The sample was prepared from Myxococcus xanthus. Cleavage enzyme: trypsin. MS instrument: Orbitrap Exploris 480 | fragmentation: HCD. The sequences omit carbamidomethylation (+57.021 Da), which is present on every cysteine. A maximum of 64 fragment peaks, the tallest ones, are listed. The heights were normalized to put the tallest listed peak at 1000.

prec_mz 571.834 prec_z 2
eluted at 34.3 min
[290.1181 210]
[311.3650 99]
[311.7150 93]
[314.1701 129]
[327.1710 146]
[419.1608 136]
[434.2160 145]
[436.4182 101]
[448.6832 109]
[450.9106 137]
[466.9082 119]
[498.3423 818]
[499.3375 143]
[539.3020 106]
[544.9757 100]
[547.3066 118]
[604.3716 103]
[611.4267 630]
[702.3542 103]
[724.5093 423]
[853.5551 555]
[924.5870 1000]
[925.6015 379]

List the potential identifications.
SMAELLPILR
Match probability: 99%
Also possible: none

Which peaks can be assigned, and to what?
- y4, 498.3423
- y5, 611.4267
- y6, 724.5093
- y7, 853.5551
- y8, 924.5870
- b3, 290.1181
- b4, 419.1608
- int. AEL, 314.1701

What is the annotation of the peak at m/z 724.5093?
The ion y6 gives the peak at m/z 724.5093; it corresponds to the last 6 residues (LLPILR), charge 1+.

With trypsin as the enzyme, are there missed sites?
Zero.

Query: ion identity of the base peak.
m/z 924.5870 is labelled y8, which refers to the last 8 residues (AELLPILR), charge 1+.